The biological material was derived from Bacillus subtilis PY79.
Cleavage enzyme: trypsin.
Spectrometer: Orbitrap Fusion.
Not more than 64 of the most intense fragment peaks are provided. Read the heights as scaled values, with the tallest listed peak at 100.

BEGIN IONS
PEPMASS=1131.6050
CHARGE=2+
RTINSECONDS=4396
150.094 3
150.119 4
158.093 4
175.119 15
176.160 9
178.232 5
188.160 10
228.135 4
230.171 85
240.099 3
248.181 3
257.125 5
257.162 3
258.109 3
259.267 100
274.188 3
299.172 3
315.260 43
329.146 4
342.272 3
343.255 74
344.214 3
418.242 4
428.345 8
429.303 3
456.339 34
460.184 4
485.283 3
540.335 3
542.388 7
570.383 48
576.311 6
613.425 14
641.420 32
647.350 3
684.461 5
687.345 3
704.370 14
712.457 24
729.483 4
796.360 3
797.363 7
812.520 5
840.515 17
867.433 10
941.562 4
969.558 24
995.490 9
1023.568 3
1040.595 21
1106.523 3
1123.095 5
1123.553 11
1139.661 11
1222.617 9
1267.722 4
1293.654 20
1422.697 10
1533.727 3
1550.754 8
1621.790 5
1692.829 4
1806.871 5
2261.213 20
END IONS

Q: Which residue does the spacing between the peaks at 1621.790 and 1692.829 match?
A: Measured gap 71.039 versus residue mass 71.037: a match to alanine (A).

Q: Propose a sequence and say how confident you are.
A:
1. (tmt)-LINAAQEAVQQYGAGTGSVR [0.99]

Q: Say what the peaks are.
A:
ion	m/z
y1	175.12
y2	274.19
y4	418.24
y6	576.31
y7	647.35
y8	704.37
y9	867.43
y10	995.49
y11	1123.55
y12	1222.62
y13	1293.65
y14	1422.70
y15	1550.75
y16	1621.79
y17	1692.83
y18	1806.87
b1	343.26
b2	456.34
b3	570.38
b4	641.42
b5	712.46
b6	840.52
b7	969.56
b8	1040.60
b9	1139.66
b10	1267.72
y1-17	158.09
y2-17	257.16
y8-17	687.35
y11-17	1106.52
y15-17	1533.73
b8-17	1023.57
a1	315.26
a2	428.35
a3	542.39
a4	613.43
a5	684.46
a6	812.52
a7	941.56
p-17^2+	1123.10
int. IN	228.14
int. QE-18	240.10
int. QQ	257.13
int. QE	258.11
int. INA	299.17
int. AQE	329.15
cleaved tag	230.17